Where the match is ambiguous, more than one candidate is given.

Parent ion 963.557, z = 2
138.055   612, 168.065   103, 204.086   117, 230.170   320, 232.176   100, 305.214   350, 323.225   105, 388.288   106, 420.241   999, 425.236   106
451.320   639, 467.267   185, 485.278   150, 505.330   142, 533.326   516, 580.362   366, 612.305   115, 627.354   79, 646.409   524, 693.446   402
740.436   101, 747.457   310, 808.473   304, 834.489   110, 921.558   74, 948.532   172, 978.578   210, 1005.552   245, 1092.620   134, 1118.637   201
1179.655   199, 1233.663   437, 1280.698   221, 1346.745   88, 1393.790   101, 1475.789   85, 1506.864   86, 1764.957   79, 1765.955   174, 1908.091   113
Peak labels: 451.320 y1, 580.362 y2, 693.446 y3, 808.473 y4, 921.558 y5, 978.578 y6, 1092.620 y7, 1179.655 y8, 1280.698 y9, 1393.790 y10, 1506.864 y11, 420.241 b1, 533.326 b2, 646.409 b3, 747.457 b4, 834.489 b5, 948.532 b6, 1005.552 b7, 1118.637 b8, 1233.663 b9, 1346.745 b10, 1475.789 b11, 505.330 a2, 305.214 tag ion
Match: (tmtpro)-DILTSNGIDIEK(tmtpro), probability 0.99
Explained intensity: 73%
Cleavages seen: 11 of 11
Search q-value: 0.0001
Protein match: Apolipoprotein D (Apod, P51910)
Precursor neutral mass: 1925.099 Da

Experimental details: Organism: Mus musculus. Digested with trypsin. For these measurements the instrument was Orbitrap Fusion Lumos.